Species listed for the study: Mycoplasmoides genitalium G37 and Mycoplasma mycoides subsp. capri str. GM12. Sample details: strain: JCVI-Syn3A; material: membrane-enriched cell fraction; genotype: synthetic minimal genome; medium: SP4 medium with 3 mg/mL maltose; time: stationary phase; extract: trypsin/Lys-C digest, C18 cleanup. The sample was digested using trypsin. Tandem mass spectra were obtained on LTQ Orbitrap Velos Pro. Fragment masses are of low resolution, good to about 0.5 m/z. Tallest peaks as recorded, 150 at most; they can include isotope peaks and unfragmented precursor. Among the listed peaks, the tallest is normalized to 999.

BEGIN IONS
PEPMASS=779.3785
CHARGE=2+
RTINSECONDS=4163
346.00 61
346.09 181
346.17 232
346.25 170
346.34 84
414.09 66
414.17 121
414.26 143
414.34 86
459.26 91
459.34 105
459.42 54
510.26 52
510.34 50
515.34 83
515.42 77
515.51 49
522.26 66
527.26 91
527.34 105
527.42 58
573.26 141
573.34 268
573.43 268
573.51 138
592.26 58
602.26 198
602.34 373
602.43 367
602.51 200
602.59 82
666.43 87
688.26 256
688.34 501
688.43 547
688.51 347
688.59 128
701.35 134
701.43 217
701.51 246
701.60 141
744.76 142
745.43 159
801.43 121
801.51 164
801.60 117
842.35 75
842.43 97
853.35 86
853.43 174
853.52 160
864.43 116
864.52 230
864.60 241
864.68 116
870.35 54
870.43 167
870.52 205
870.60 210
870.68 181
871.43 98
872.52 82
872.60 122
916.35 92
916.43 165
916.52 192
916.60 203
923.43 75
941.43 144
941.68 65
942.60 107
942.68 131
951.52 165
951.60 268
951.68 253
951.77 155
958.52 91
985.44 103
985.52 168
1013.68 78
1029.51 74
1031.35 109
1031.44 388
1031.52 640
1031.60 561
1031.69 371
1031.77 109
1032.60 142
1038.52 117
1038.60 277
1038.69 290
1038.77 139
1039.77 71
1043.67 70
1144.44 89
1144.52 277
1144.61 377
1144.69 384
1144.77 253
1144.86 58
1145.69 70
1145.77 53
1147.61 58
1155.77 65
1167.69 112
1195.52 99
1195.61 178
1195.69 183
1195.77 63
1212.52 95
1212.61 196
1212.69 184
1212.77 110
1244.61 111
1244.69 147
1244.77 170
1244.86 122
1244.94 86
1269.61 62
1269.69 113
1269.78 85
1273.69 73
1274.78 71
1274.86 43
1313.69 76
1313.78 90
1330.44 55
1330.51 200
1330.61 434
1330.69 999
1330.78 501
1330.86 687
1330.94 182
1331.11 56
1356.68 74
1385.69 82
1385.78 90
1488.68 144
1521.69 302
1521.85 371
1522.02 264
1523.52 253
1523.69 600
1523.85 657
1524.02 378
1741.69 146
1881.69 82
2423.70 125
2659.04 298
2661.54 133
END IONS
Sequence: NIGEIDDIDNLGNR
Probability: 90%
Molecular formula: C63H104N20O26; Precursor mass error: -0.4 ppm; Matched intensity: 19%; Bonds covered: 11 of 13; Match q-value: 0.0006; Source protein: DNA-directed RNA polymerase subunit beta (rpoB, Q6MRX6); Precursor neutral mass: 1556.742 Da
Peak labels: 346.17 is y3 | 414.26 is b4 | 459.34 is y4 | 510.26 is b5-17 | 527.34 is b5 | 573.34 is y5 | 688.43 is y6 | 801.51 is y7 | 853.43 is b8-17 | 870.60 is b8 | 916.60 is y8 | 985.52 is b9 | 1013.68 is y9-18 | 1031.52 is y9 | 1144.69 is y10 | 1195.69 is b11-17 | 1212.61 is b11 | 1269.69 is b12 | 1273.69 is y11 | 1274.78 is y11 M+1 | 1313.69 is y12-17 | 1330.69 is y12